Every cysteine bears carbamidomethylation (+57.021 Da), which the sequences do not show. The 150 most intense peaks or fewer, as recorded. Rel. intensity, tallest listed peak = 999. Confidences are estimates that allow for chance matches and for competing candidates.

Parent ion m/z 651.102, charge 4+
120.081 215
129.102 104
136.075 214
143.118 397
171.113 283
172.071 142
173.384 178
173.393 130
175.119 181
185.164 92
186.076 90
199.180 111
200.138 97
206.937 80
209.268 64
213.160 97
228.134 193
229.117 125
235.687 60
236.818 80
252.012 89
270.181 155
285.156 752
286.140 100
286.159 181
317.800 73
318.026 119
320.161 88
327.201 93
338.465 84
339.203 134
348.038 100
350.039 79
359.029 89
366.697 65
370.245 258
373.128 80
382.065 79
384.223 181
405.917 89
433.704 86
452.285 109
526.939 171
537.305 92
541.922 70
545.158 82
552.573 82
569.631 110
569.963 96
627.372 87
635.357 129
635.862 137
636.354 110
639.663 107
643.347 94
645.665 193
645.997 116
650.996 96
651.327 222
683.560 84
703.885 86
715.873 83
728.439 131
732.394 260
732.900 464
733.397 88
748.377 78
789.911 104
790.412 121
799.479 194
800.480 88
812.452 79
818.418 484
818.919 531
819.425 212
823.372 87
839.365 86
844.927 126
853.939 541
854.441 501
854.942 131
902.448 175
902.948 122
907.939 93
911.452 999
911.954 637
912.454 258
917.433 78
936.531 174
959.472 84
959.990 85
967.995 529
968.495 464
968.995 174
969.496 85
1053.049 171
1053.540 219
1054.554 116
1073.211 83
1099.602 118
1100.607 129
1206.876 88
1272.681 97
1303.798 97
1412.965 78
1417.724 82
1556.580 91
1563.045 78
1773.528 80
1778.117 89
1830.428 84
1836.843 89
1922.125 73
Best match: IGNLVGILDAGN(deam)GHGLYHANINVLR
Certainty: 98%
Mods: deamidation on N12; Chemical formula: C115H185N35O34; Calculated mass: 2600.3823 Da; Backbone bonds with an ion: 16 of 24; Measured neutral mass: 2600.379 Da
Peaks accounted for: 136.075: imm. Y; 143.118: a2; 171.113: b2; 172.071: internal GN; 175.119: y1; 185.164: internal LV-CO; 200.138: internal NL-CO; 213.160: internal LV; 228.134: internal NL; 229.117: internal LD; 270.181: internal LVG; 285.156: b3; 286.159: b3 iso1; 327.201: internal NLV; 370.245: y3-NH3; 384.223: internal GNLV; 526.939: y14 3+; 537.305: b6-NH3; 569.631: y16 3+; 569.963: y16 3+ iso1; 635.357: y11 2+; 635.862: y11 2+ iso1; 645.665: y18 3+; 645.997: y18 3+ iso1; 703.885: y12 2+; 728.439: y6; 732.394: y13 2+; 789.911: y14 2+; 790.412: y14 2+ iso1; 799.479: y7; 800.480: y7 iso1; 818.418: y15 2+; 818.919: y15 2+ iso1; 819.425: y15 2+ iso2; 853.939: y16 2+; 854.441: y16 2+ iso1; 854.942: y16 2+ iso2; 902.448: y17-H2O 2+; 902.948: y17-H2O 2+ iso1; 911.452: y17 2+; 911.954: y17 2+ iso1; 912.454: y17 2+ iso2; 936.531: y8; 959.472: y18-NH3 2+; 967.995: y18 2+; 968.495: y18 2+ iso1; 968.995: y18 2+ iso2; 969.496: y18 2+ iso3; 1053.049: y20 2+; 1099.602: y9; 1100.607: y9 iso1

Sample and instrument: The sample: organism: human gut microbiota; material: fecal microbes (stool). Digestion enzyme: trypsin. Data were collected with HCD fragmentation on Orbitrap Fusion.